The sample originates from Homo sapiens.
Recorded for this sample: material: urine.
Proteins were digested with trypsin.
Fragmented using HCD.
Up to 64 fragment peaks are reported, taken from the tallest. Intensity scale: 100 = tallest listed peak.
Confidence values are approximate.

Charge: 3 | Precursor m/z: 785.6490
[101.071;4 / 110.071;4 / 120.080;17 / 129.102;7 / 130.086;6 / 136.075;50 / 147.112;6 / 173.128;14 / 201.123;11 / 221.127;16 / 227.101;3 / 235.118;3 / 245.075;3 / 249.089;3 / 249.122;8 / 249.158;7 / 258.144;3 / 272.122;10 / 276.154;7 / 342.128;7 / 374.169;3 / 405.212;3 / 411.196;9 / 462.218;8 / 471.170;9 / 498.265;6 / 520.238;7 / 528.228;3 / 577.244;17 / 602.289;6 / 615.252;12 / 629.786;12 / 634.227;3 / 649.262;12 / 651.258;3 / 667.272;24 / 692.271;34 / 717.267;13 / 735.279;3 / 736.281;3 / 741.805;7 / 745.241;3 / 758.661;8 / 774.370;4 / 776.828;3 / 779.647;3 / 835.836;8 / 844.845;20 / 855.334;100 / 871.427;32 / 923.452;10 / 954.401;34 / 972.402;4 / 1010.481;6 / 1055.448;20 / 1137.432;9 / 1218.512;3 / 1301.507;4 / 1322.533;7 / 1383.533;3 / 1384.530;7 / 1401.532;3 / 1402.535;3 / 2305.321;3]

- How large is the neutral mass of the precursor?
  The m/z less the proton mass (1.00728), all multiplied by 3, is 2353.925 Da.

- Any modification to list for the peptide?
  Yes, the peptide is modified: oxidation on M6.

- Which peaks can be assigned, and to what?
  147.112: y1; 276.154: y2; 462.218: y4; 577.244: y5; 692.271: y6; 855.334: y7; 954.401: y8; 1055.448: y9; 528.228: y9 2+; 1218.512: y10; 844.845: y14 2+; 272.122: b3; 520.238: b5; 667.272: b6; 1137.432: b10; 129.102: y1-H2O; 130.086: y1-NH3; 258.144: y2-H2O; 835.836: y14-H2O 2+; 649.262: b6-H2O; 1383.533: b12-H2O; 779.647: prec-H2O 3+; 173.128: int(TV-CO); 201.123: int(TV); 221.127: int(FT-CO); 227.101: int(PE); 245.075: int(ED); 249.089: int(TM[Oxidation]); 249.122: int(FT); 342.128: int(PED); 471.170: int(PEDE); 735.279: int(PEDEYT); 120.080: immonium F; 136.075: immonium Y

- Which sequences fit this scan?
  GDVFTM[Oxidation]PEDEYTVYDDGEEK
Est. probability: 99%
Not ruled out: none in contention

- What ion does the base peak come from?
  m/z: 855.334 | Ion: y7 | Description: the last 7 residues (YDDGEEK), charge 1+

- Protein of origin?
  Vitronectin (VTN, P04004), residues 65 to 84.

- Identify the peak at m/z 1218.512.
  You are looking at y10 at m/z 1218.512, which corresponds to the last 10 residues (YTVYDDGEEK), charge 1+.